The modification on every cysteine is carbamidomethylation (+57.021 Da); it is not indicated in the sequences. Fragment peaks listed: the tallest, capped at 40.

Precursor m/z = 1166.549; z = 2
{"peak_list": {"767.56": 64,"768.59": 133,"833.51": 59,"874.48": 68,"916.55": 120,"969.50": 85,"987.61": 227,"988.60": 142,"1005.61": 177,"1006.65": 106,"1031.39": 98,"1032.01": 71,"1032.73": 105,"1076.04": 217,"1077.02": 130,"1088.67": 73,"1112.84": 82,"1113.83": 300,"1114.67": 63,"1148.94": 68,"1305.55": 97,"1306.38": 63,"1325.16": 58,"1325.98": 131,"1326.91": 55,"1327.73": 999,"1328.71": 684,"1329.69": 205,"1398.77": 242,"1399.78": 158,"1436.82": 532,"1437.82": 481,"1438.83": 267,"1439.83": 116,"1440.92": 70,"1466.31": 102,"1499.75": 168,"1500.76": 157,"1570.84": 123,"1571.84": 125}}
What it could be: {"WLYDALATAPAADVNAACADPR": 0.90}
PTMs: only the fixed ones
Molecular formula: C102H154N28O33S
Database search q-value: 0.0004
From protein: Uncharacterized protein (CHLRE_09g391282v5, A0A2K3DE62)
Neutral mass: 2331.083 Da
Fragment ions: 1327.73: y13; 1328.71: y13+i; 1398.77: y14; 987.61: b9-H2O; 1005.61: b9; 1499.75: y15; 1399.78: y14+i; 1500.76: y15+i; 988.60: b9-H2O+i; 1571.84: y16+i; 1570.84: y16; 916.55: b8-H2O; 1006.65: b9+i; 1088.67: y10; 874.48: y8; 833.51: b7

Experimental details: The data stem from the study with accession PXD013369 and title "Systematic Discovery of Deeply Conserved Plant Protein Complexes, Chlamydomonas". The origin of the sample is Chlamydomonas reinhardtii. Proteins were subjected to digestion with trypsin. Low-resolution MS/MS; allow 0.5 m/z on fragment masses.